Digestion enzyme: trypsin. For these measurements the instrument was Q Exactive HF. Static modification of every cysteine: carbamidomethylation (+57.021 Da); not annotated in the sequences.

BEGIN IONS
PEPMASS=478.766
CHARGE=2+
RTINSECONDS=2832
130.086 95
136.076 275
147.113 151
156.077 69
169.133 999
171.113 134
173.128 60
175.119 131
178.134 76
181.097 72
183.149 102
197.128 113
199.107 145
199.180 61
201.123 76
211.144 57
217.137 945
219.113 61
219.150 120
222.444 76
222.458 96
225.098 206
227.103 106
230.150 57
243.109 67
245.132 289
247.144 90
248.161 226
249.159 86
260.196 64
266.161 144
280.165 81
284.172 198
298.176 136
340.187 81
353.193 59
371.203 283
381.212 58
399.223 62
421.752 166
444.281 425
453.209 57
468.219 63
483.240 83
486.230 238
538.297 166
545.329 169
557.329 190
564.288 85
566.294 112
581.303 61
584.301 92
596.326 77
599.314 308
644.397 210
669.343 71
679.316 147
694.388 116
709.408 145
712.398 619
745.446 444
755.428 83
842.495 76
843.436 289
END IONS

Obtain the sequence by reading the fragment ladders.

In neutral form, the 2+ precursor at m/z 478.766 has a mass of 955.517 Da.

From the C-terminus, the y series, with water plus one proton (19.018) as its origin:
y1 147.113: +128.095 = K
y2 284.172: +137.059 = H
y3 371.203: +87.031 = S
y4 486.230: +115.027 = D
y5 599.314: +113.084 = L/I
y6 712.398: +113.084 = L/I
y7 843.436: +131.038 = M
Delta (MH+ - last y): 113.09 = L/I

We match the spectrum to IMLLDSHK, calculated mass 955.516 Da. Caveat: nothing in these steps tells L from I.

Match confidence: near certain
Fragment matches: 217.137 a2; 712.398 y6; 599.314 y5; 245.132 b2; 843.436 y7; 371.203 y3; 486.230 y4; 284.172 y2; 147.113 y1; 266.161 y2-H2O; 694.388 y6-H2O; 130.086 y1-NH3; 468.219 y4-H2O; 581.303 y5-H2O; 353.193 y3-H2O; 453.209 internal LDSH